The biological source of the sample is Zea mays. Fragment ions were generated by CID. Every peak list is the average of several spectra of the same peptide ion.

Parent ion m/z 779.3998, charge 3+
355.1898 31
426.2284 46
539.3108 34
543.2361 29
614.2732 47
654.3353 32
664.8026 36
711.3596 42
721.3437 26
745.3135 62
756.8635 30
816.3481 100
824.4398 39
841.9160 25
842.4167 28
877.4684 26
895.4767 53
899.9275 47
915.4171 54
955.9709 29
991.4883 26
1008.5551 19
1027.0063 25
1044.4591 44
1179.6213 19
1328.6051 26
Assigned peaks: 543.2361 = y4; 614.2732 = y5; 745.3135 = y6; 816.3481 = y7; 915.4171 = y8; 1044.4591 = y9; 1328.6051 = y13; 664.8026 = y13 2+; 721.3437 = y14 2+; 756.8635 = y15 2+; 841.9160 = y17 2+; 955.9709 = y19 2+; 991.4883 = y20 2+; 1027.0063 = y21 2+; 355.1898 = b4; 426.2284 = b5; 539.3108 = b6; 654.3353 = b7; 711.3596 = b8; 824.4398 = b9; 895.4767 = b10; 1008.5551 = b11; 1179.6213 = b14; 877.4684 = b10-H2O; 842.4167 = y17 2+ 13C
Peptide matches: {"PSVAAIDGLALGGGLEVAMAC[Carbamidomethyl]HAR": "99%"}
PTMs: carbamidomethylation on C21
Chemical formula: C99H166N30O31S2
Monoisotopic mass: 2335.1777 Da
Intensity explained: 95%
Stretches of unproven order: P1-V3, C21-R24